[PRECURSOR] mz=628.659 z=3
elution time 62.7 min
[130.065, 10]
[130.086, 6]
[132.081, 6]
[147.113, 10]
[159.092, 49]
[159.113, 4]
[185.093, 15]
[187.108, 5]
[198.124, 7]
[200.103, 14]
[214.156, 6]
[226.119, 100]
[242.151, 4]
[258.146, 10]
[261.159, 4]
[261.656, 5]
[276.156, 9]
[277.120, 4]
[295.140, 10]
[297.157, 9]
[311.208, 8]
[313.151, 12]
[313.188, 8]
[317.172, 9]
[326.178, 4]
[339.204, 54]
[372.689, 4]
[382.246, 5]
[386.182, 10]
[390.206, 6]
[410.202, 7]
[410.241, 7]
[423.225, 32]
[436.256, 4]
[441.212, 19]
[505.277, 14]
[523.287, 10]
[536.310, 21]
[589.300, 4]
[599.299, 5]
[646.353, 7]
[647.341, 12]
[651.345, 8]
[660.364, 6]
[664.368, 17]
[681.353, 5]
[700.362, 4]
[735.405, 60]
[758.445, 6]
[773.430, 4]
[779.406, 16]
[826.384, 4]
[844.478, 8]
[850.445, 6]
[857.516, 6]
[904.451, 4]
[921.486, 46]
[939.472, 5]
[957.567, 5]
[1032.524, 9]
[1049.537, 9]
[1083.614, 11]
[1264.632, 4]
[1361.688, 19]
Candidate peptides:
  (ac)-AAPQIPSQQWAQIFEK (99%)
Modifications: acetylation on the N-terminus | Chemical formula: C87H130N22O25 | Explained intensity: 83% | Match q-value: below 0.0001 | Source protein: alcohol dehydrogenase (FUG_LOCUS474722, A0A2H3HJW1) | Location: 2-17 | Organism: Gibberella zeae | Measured neutral mass: 1882.955 Da
Explained peaks: y1-17 130.086, y1 147.113, immonium W 159.092, b2 185.093, PQ-28 internal 198.124, AQ internal 200.103, QI-28 internal 214.156, PQ internal 226.119, QI internal 242.151, y2-18 258.146, IF internal 261.159, y2 276.156, FE internal 277.120, PSQ-18 internal 295.140, APQ internal 297.157, PSQ internal 313.151, AQI internal 313.188, PQI internal 339.204, QWA internal 386.182, IFE internal 390.206, b4 410.202, APQI internal 410.241, y3 423.225, PQIP internal 436.256, PSQQ internal 441.212, b5-18 505.277, b5 523.287, y4 536.310, y9^2 589.300, y5-18 646.353, y5-17 647.341, PQIPSQ internal 651.345, y5 664.368, y11^2 681.353, y6 735.405, y14^2 850.445, y7-17 904.451, y7 921.486, y8-17 1032.524, y8 1049.537, y10 1264.632, y11 1361.688

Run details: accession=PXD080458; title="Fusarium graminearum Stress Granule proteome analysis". Source organism: Fusarium graminearum. Sample details: extract: stress granule-enriched fraction. Digestion of the proteins employed trypsin. These spectra were measured on Q Exactive.